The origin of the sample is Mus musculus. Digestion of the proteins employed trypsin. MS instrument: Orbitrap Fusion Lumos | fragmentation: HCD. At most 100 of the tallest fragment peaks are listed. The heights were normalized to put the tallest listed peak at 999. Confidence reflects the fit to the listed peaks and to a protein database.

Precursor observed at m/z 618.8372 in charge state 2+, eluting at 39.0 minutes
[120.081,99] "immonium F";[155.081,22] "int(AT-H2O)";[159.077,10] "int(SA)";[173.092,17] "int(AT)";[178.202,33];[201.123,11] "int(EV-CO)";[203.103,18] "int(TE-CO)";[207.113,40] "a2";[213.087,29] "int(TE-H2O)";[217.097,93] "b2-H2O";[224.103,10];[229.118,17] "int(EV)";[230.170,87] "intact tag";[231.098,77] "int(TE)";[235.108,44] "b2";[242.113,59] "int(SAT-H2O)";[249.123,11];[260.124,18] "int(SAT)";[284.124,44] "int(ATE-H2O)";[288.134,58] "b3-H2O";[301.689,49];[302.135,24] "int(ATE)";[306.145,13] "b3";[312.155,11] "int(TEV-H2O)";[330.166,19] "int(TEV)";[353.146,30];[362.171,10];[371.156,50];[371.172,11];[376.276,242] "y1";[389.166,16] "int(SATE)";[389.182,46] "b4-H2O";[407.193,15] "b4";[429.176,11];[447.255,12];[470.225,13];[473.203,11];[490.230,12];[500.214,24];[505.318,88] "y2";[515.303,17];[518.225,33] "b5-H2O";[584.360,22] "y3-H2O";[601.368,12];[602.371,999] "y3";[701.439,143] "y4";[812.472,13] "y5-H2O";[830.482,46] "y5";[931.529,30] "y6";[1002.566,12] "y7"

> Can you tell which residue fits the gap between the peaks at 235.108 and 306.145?
gap=71.037; residue=alanine (A); residue mass=71.037

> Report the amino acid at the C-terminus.
Lysine, written K.

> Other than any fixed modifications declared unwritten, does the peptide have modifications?
Yes, this peptide carries a TMT 6/10/11-plex tag on K9.

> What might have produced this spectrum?
FSATEVPEK(+229.16)
Assignment confidence: very high, 99%
Not ruled out: n/a

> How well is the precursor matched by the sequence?
Theory gives m/z 618.8373; the error is then -0.2 ppm.

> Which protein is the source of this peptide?
Complement component C9 (C9, P06683), residues 239 to 247.

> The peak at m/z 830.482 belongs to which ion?
m/z 830.482 = y5; the last 5 residues (EVPEK), charge 1+.

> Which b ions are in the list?
b2, b3 and b4.